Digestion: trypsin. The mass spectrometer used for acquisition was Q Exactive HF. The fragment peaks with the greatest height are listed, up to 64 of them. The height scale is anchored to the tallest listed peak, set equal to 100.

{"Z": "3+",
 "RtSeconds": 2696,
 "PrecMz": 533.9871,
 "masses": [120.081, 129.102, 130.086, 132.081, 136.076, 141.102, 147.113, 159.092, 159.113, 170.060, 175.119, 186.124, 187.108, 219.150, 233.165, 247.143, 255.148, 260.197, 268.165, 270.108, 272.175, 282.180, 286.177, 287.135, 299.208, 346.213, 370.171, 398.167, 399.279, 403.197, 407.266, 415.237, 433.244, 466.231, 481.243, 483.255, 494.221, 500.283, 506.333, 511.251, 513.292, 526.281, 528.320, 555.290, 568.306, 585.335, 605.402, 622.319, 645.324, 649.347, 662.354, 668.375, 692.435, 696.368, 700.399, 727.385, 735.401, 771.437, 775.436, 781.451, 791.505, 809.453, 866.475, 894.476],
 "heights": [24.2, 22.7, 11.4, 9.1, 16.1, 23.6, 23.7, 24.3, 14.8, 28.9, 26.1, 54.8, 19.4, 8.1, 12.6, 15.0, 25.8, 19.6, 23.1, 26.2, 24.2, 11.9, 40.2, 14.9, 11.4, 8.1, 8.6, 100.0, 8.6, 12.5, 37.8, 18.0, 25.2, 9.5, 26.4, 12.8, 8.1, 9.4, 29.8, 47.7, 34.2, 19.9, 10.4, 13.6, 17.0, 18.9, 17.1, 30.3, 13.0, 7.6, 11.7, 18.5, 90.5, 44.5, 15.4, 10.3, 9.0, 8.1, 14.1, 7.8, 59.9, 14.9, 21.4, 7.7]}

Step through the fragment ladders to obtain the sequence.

At charge 3+, a precursor m/z of 533.9871 gives a neutral mass of 1598.939 Da.

y ions, from the C-terminus, starting at water plus a proton (19.018):
y1 147.113: +128.095 = K
y2 260.197: +113.084 = L/I
y3 407.266: +147.069 = F
y4 506.333: +99.067 = V
y5 605.402: +99.069 = V
y6 692.435: +87.033 = S
y7 791.505: +99.070 = V
Gap from the last y ion to MH+: 808.44 = a gap (residues unknown)

The b series is read from the N-terminus and starts from a proton (1.007):
b1 186.124: +185.117 = K with the terminal +57.02
b2 299.208: +113.084 = L/I
b? 568.306: +269.098 = a gap (residues unknown)
b? 696.368: +128.062 = Q
b? 809.453: +113.085 = L/I

Together the steps give [Carbamidomethyl]-KL{269.098}QLVSVVFLK, with each open stretch written as its mass. Each L may be isoleucine.

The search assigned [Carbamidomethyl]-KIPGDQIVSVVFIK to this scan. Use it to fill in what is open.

- PGD: calculated 269.101, observed 269.098
Peptide mass: 1598.940 Da (calculated).

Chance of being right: 85%
Peak annotations:
120.081  immonium F
129.102  y_1-H2O
130.086  y_1-NH3
141.102  b_2-H2O^2+
147.113  y_1
186.124  b_1
260.197  y_2
268.165  int(IPG)
270.108  int(PGD)
282.180  b_2-NH3
286.177  int(VSV)
299.208  b_2
346.213  int(VVF)
398.167  int(PGDQ)
407.266  y_3
433.244  int(SVVF)
506.333  y_4
511.251  int(PGDQI)
568.306  b_5
605.402  y_5
668.375  a_6
692.435  y_6
696.368  b_6
791.505  y_7
809.453  b_7